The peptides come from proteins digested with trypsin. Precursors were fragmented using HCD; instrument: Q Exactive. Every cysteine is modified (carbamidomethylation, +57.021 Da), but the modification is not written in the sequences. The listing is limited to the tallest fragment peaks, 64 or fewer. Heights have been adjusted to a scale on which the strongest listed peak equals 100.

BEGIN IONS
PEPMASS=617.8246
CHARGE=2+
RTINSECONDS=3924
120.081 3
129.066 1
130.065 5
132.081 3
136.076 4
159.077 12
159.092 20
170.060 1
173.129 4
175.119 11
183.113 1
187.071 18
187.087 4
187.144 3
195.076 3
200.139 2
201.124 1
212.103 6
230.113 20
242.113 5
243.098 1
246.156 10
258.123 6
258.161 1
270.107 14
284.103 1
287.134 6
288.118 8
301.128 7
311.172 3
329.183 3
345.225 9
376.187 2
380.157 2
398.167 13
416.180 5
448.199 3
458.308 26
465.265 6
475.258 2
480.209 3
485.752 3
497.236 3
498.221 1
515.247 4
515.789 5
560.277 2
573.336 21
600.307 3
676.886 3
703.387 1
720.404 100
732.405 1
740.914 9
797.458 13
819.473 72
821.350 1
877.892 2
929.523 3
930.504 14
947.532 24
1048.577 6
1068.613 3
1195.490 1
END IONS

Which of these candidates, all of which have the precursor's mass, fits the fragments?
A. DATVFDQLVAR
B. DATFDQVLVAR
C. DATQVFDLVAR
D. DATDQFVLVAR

C

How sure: confident, 99%
What each peak is:
120.081	immonium F
159.077	a2
175.119	y1
187.071	b2
212.103	internal TQ-H2O
230.113	internal TQ
246.156	y2
270.107	b3-H2O
288.118	b3
311.172	internal TQV-H2O
329.183	internal TQV
345.225	y3
376.187	internal FDL
398.167	b4-H2O
416.180	b4
458.308	y4
465.265	y8-H2O++
475.258	internal VFDL
497.236	b5-H2O
498.221	b5-NH3
515.247	b5
515.789	y9-H2O++
573.336	y5
720.404	y6
819.473	y7
929.523	y8-H2O
930.504	y8-NH3
947.532	y8
1048.577	y9